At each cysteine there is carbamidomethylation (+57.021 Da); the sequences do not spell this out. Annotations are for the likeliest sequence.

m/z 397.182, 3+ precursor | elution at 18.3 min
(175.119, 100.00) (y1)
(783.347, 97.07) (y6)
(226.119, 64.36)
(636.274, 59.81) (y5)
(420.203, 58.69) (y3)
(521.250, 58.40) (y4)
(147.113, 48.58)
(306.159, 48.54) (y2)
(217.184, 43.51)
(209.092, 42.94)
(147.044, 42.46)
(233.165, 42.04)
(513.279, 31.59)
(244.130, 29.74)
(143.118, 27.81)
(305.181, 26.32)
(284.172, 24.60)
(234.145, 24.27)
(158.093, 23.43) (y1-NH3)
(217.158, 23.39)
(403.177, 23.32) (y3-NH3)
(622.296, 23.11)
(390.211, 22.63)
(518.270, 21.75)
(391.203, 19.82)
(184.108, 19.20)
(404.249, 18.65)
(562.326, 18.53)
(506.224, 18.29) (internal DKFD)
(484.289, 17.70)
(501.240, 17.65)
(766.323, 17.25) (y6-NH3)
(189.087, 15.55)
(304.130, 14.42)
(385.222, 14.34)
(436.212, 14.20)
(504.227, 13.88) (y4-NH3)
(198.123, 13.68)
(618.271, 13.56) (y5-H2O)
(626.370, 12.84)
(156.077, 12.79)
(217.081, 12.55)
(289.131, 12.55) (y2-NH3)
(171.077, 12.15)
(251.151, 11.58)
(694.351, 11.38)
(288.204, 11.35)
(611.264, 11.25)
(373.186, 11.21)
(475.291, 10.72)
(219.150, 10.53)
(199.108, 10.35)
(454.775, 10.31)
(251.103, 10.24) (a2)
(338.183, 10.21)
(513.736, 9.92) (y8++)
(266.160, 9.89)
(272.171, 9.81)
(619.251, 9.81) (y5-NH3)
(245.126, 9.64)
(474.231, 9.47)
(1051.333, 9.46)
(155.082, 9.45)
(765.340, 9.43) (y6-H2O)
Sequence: YDKFDTNMR - 0.99
Molecular formula: C51H76N14O17S | Calculated mass: 1188.5234 Da | Intensity explained: 38% | Cleavages seen: 7 of 8 | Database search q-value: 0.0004 | Observed mass: 1188.524 Da

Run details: Organism(s): Bos taurus. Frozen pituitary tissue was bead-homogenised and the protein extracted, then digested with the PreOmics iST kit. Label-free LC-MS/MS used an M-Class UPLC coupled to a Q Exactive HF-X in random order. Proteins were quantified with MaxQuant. Sample conditions: material: anterior pituitary; treatment: high plane of nutrition; time: 21 weeks of age. Proteolytic enzyme: trypsin. Fragmentation used: HCD.